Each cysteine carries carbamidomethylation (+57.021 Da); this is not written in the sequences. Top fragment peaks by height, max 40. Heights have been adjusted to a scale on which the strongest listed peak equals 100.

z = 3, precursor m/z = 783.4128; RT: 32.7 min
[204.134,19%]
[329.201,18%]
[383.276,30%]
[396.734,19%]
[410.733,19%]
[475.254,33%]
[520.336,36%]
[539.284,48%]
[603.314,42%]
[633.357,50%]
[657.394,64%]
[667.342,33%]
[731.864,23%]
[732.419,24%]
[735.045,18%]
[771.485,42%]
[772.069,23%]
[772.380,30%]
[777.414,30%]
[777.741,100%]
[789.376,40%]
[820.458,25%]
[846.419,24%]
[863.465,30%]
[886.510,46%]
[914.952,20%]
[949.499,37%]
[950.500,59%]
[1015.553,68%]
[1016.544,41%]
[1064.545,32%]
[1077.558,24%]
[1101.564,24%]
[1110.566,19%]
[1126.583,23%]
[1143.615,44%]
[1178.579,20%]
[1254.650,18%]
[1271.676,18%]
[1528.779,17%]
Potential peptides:
#1 LLRHHYEQQQEDLARNLGK (99%)
Molecular formula: C101H162N34O31
Monoisotopic mass: 2347.2145 Da
Precursor error: +0.9 ppm
Share of listed intensity explained: 75%
Bond coverage: 12 of 18
Residues whose order the peaks leave open: L1-R3, L13-L17
Annotation: 204.13 = y2, 329.20 = b5^2, 383.28 = b3, 410.73 = b6^2, 475.25 = b7^2, 520.34 = b4, 539.28 = b8^2, 603.31 = b9^2, 657.39 = b5, 667.34 = b10^2, 731.86 = b11^2, 771.49 = y7, 777.41 = precursor-H2O^3, 777.74 = precursor-NH3^3, 789.38 = b12^2, 820.46 = b6, 846.42 = y14^2, 886.51 = y8, 914.95 = y15^2, 949.50 = b7, 1015.55 = y9, 1064.55 = b17-NH3^2, 1077.56 = b8, 1101.56 = b18^2, 1126.58 = y10-NH3, 1143.62 = y10, 1254.65 = y11-NH3, 1271.68 = y11, 1528.78 = y13

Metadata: Derived from Homo sapiens. Sample details: strain: U2OS; treatment: untreated; time: 0 h; extract: His10-SUMO-2 conjugate purification (denaturing). Digested with trypsin. The fragmentation method was HCD.